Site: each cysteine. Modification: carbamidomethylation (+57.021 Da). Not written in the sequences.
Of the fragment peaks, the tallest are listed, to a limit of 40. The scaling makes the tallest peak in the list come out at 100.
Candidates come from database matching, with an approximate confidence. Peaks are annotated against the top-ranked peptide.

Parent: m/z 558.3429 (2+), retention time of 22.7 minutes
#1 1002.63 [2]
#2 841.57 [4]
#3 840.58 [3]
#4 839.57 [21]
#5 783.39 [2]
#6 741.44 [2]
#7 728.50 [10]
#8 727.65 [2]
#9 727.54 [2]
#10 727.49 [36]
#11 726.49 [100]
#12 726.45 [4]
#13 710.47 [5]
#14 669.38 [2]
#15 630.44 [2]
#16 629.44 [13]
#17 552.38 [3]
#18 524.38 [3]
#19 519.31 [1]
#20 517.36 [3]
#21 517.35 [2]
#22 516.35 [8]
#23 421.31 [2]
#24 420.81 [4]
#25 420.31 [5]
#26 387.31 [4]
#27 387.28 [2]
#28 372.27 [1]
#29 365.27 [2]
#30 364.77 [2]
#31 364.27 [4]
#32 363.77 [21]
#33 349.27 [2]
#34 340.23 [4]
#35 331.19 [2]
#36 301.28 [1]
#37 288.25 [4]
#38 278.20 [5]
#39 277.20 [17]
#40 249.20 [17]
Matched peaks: y2 +IR = 288.25 | y3 +V = 387.31 | y4 +E = 516.35 | y5 +L = 629.44 | y6 +P = 726.49 | y6++ = 363.77 | y7 +I = 839.57 | y7++ = 420.31 | b2 +LY = 277.20 | b3-H2O = 372.27 | a2 = 249.20 | y4 isotope = 517.35 | y5 isotope = 630.44 | y6 isotope = 727.49 | y7 isotope = 840.58
Peptide candidates:
* LYIPLEVIR: 99%
Modifications: none | Chemical formula: C54H90N12O13 | Theoretical neutral mass: 1114.6750 Da | Cleavages seen: 6 of 8 | Protein match: V-type proton ATPase subunit a, Golgi isoform (STV1, P37296) | Position in protein: 18-26 | Species: Saccharomyces cerevisiae | Precursor neutral mass: 1114.671 Da | Specificity: one end was not made by the enzyme | Residues the ladder does not order: L1-Y2, I8-R9

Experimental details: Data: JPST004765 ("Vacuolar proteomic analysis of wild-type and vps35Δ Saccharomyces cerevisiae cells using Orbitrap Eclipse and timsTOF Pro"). The analysed material came from Saccharomyces cerevisiae. Label-free proteomics of vacuoles isolated from wild-type and vps35Δ (retromer-deficient) Saccharomyces cerevisiae BY4741 cells harvested at stationary phase. The aim is to identify retromer cargoes that accumulate on vacuoles when retromer fails and that promote vacuolar membrane curvature linked to lipid droplet degradation. Vacuoles isolated from stationary-phase yeast cells; label-free LC-MS/MS acquired on Orbitrap Eclipse and timsTOF Pro for cross-validation. Conditions of this sample: strain: BY4741; material: isolated vacuoles; genotype: vps35 deletion; time: stationary phase. Cleavage enzyme: trypsin. Low-resolution MS/MS; allow 0.5 m/z on fragment masses.